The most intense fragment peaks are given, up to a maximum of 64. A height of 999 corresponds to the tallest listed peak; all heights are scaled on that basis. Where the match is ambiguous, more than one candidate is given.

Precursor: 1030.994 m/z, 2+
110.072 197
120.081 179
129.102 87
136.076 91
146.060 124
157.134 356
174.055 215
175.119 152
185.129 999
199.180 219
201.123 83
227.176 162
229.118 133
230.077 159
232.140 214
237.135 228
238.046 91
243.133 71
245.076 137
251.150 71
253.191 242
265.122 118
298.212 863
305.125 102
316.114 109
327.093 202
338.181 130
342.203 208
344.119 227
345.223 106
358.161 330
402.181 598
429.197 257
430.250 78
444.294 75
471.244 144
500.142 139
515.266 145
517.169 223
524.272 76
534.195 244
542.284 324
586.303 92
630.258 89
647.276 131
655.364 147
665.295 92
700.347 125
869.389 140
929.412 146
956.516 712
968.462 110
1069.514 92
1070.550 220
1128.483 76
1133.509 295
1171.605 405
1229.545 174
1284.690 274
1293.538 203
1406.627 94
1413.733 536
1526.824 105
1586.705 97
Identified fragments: y2 at 265.12, y3 at 402.18, y4 at 515.27, y5 at 586.30, y6 at 700.35, y8 at 929.41, y10 at 1133.51, y11 at 1293.54, y11²⁺ at 647.28, y12 at 1406.63, b2 at 185.13, b3 at 298.21, b6 at 655.36, y2-CH4SO at 201.12, y3-CH4SO at 338.18, y10-CH4SO at 1069.51, y11-CH4SO at 1229.55, a2 at 157.13, LID internal at 342.20, NDN internal at 344.12, IDE internal at 358.16, LIDE internal at 471.24, imm(H) at 110.07, imm(F) at 120.08
Candidate: ALLIDELC(+57.02)GFNDNALHVM(+15.99)
Conf.: 0.98
Other candidates: none close
Modified residues: carbamidomethylation on C8 and oxidation on M18; Chemical formula: C89H141N23O29S2; Calculated mass: 2059.9707 Da; Backbone bonds with an ion: 11 of 17; Measured neutral mass: 2059.973 Da; Stretches of unproven order: A1-L2, I4-E6, G9-F10, N11-D12, V17-M18

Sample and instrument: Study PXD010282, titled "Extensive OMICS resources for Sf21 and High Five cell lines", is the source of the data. Species in the dataset: Spodoptera frugiperda and Trichoplusia ni. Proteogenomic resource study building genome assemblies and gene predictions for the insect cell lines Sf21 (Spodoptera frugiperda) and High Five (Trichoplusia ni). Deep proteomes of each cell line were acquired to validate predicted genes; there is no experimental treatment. The digest was prepared with trypsin. Charge deconvolution was applied to those fragments whose charge was readable.